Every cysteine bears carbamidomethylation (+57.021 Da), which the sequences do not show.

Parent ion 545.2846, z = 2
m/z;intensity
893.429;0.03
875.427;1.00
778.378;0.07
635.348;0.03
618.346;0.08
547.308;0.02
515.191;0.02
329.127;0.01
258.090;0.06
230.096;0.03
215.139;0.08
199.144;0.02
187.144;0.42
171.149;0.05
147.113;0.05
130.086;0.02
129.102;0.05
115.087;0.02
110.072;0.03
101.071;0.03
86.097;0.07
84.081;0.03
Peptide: TLPCAGETLK
How sure: secure
Formula: C46H80N12O16S
Intensity explained: 91%
Cleavages seen: 5 of 9
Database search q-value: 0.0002
Stretches of unproven order: T1-L2, G6-L9
Ion assignments: {"875.43": "y8", "187.14": "a2", "215.14": "b2", "618.35": "y6", "86.10": "imm L/I", "778.38": "y7", "258.09": "int. PC", "129.10": "y1-H2O", "147.11": "y1", "84.08": "imm K-NH3", "230.10": "int. PC-CO", "130.09": "y1-NH3", "547.31": "y5", "515.19": "int. PCAGE", "329.13": "int. PCA"}

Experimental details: The sample was obtained from Nematostella vectensis. Cleavage enzyme: trypsin. Data acquired on Q Exactive. Where isotope peaks gave a fragment's charge, it was converted to its singly charged m/z.